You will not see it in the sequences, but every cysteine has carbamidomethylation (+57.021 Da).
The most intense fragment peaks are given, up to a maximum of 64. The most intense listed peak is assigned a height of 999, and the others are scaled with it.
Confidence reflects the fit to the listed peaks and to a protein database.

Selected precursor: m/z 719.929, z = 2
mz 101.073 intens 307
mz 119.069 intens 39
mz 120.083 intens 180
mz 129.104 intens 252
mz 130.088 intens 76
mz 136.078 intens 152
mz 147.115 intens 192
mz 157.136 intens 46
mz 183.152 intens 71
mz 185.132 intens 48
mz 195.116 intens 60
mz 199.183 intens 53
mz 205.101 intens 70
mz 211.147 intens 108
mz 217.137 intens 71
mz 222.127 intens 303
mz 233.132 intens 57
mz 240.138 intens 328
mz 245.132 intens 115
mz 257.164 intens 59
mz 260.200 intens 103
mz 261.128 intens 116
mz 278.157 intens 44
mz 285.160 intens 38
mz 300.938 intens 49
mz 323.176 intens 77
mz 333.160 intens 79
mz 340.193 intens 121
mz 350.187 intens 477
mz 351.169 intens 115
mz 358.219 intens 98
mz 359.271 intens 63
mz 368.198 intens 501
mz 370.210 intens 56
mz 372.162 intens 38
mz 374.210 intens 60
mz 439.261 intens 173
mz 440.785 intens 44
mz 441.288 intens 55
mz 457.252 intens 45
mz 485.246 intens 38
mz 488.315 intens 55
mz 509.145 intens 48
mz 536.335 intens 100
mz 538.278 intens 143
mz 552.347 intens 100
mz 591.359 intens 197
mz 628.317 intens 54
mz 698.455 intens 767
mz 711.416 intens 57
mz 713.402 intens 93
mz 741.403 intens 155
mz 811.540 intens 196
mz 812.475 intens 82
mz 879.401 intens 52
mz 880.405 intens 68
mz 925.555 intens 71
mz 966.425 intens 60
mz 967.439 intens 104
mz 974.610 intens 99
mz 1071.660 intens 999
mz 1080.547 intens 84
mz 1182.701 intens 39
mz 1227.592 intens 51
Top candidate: (-17.03)-QKQPYLPLEVIK (very strong)
PTMs: cyclisation to pyroglutamate on the N-terminus
Molecular formula: C69H111N15O18
Calculated mass: 1437.8232 Da
Cleavages seen: 9 of 11
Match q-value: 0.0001
What each peak is:
mz 101.073 intens 307 <Q immonium>
mz 119.069 intens 39 <n/a>
mz 120.083 intens 180 <n/a>
mz 129.104 intens 252 <y1-18>
mz 130.088 intens 76 <y1-17>
mz 136.078 intens 152 <Y immonium>
mz 147.115 intens 192 <y1>
mz 157.136 intens 46 <n/a>
mz 183.152 intens 71 <internal-LP-28>
mz 185.132 intens 48 <n/a>
mz 195.116 intens 60 <n/a>
mz 199.183 intens 53 <n/a>
mz 205.101 intens 70 <n/a>
mz 211.147 intens 108 <internal-LP>
mz 217.137 intens 71 <n/a>
mz 222.127 intens 303 <b2-18>
mz 233.132 intens 57 <internal-PY-28>
mz 240.138 intens 328 <b2>
mz 245.132 intens 115 <n/a>
mz 257.164 intens 59 <internal-KQ>
mz 260.200 intens 103 <y2>
mz 261.128 intens 116 <internal-PY>
mz 278.157 intens 44 <n/a>
mz 285.160 intens 38 <n/a>
mz 300.938 intens 49 <n/a>
mz 323.176 intens 77 <n/a>
mz 333.160 intens 79 <n/a>
mz 340.193 intens 121 <internal-PLE>
mz 350.187 intens 477 <b3-18>
mz 351.169 intens 115 <b3-17>
mz 358.219 intens 98 <n/a>
mz 359.271 intens 63 <y3>
mz 368.198 intens 501 <b3>
mz 370.210 intens 56 <n/a>
mz 372.162 intens 38 <n/a>
mz 374.210 intens 60 <internal-PYL>
mz 439.261 intens 173 <internal-PLEV>
mz 440.785 intens 44 <n/a>
mz 441.288 intens 55 <n/a>
mz 457.252 intens 45 <n/a>
mz 485.246 intens 38 <n/a>
mz 488.315 intens 55 <y4>
mz 509.145 intens 48 <n/a>
mz 536.335 intens 100 <y9^2>
mz 538.278 intens 143 <n/a>
mz 552.347 intens 100 <internal-PLEVI>
mz 591.359 intens 197 <y10-18^2>
mz 628.317 intens 54 <b5>
mz 698.455 intens 767 <y6>
mz 711.416 intens 57 <precursor-17^2>
mz 713.402 intens 93 <internal-PYLPLE>
mz 741.403 intens 155 <b6>
mz 811.540 intens 196 <y7>
mz 812.475 intens 82 <n/a>
mz 879.401 intens 52 <n/a>
mz 880.405 intens 68 <n/a>
mz 925.555 intens 71 <n/a>
mz 966.425 intens 60 <n/a>
mz 967.439 intens 104 <n/a>
mz 974.610 intens 99 <y8>
mz 1071.660 intens 999 <y9>
mz 1080.547 intens 84 <n/a>
mz 1182.701 intens 39 <y10-17>
mz 1227.592 intens 51 <n/a>

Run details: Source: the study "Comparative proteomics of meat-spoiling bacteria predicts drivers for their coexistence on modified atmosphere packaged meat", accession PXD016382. Protein digestion was performed with trypsin. Instrument: Q Exactive HF-X, HCD.